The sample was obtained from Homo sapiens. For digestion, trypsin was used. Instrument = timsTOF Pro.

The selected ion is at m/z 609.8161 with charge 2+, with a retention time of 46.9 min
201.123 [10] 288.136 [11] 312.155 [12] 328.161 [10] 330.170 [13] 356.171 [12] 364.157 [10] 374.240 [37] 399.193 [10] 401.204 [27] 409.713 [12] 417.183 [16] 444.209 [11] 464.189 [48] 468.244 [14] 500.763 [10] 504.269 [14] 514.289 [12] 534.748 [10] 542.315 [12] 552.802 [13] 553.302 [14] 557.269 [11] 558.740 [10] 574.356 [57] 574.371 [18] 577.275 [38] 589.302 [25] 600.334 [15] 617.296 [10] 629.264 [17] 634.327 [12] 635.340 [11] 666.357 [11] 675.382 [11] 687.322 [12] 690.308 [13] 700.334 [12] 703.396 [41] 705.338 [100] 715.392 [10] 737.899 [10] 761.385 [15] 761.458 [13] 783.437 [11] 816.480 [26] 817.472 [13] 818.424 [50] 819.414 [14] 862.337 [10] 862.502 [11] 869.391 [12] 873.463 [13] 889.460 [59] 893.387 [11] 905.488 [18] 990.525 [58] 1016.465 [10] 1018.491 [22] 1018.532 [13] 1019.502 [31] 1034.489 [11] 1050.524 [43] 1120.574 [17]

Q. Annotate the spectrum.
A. {"y3 +C(+71.04)DR": 464.189, "y4 +L": 577.275, "y5 +Q": 705.338, "y6 +I": 818.424, "y6^2+": 409.713, "y7 +A": 889.460, "y8 +E": 1018.491, "b2 +SL": 201.123, "b3 +E": 330.170, "b4 +A": 401.204, "b5 +I": 514.289, "y5-H2O": 687.322, "b3-H2O": 312.155}

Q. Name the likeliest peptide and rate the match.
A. SLEAIQLC(+71.04)DR
Est. probability: 0.99
Other candidates: nothing close

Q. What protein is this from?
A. Phytanoyl-CoA hydroxylase-interacting protein-like (PHYHIPL, Q96FC7), residues 25 to 34.

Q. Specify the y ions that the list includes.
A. y3, y4, y5, y6, y7 and y8.

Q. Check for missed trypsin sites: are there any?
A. The peptide contains none.